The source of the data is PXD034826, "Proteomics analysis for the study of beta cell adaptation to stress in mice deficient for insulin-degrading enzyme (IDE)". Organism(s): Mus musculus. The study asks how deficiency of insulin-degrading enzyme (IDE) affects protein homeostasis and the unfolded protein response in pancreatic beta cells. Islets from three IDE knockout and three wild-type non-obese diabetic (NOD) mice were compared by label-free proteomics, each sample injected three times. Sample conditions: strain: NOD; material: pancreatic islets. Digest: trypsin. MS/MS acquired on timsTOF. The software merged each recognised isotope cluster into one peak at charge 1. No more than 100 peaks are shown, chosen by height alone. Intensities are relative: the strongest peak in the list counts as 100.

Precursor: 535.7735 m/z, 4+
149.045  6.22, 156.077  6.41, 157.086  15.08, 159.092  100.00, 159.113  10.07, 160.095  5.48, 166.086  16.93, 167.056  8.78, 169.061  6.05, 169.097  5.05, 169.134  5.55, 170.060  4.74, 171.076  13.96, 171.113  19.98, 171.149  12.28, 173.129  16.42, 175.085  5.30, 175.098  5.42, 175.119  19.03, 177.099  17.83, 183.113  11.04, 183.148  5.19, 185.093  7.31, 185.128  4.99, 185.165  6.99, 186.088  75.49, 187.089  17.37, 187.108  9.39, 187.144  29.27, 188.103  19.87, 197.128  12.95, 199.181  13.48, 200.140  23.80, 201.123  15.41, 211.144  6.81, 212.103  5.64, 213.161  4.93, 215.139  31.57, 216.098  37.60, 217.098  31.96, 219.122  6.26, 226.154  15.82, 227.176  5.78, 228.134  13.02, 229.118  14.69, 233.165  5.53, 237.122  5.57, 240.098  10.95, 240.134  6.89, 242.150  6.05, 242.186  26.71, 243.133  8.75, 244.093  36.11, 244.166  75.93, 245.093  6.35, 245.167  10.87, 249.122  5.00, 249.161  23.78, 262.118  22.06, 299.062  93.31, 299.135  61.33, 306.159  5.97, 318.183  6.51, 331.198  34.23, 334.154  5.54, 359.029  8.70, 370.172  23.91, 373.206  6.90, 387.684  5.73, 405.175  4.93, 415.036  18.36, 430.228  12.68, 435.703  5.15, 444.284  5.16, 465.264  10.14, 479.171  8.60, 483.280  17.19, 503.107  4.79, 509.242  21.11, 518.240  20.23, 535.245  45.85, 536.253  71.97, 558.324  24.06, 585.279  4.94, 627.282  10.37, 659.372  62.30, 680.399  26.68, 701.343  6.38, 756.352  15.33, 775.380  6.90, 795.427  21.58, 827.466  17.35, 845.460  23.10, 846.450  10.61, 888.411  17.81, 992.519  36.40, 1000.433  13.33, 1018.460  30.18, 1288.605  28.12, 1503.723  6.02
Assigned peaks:
244.166  y2 +PK
331.198  y3 +S
444.284  y4 +L
558.324  y5 +N
659.372  y6 +T
992.519  y8 +FW
262.118  b2 +FN
518.240  b10++
226.154  y2-H2O
245.093  b2-NH3
159.092  imm. W
160.095  imm. W isotope
245.167  y2 isotope
Best match: FNGGGHINHTIFWTNLSPK
Est. probability: 0.99
Could also be: nothing close
Chemical formula: C99H142N28O26
Calculated mass: 2139.0650 Da
Precursor error: -0.1 ppm
Share of listed intensity explained: 23%
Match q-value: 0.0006
Taxon: Mus musculus
Measured neutral mass: 2139.065 Da
Order not shown by the fragments: F1-N2, G3-T10, F12-W13, P18-K19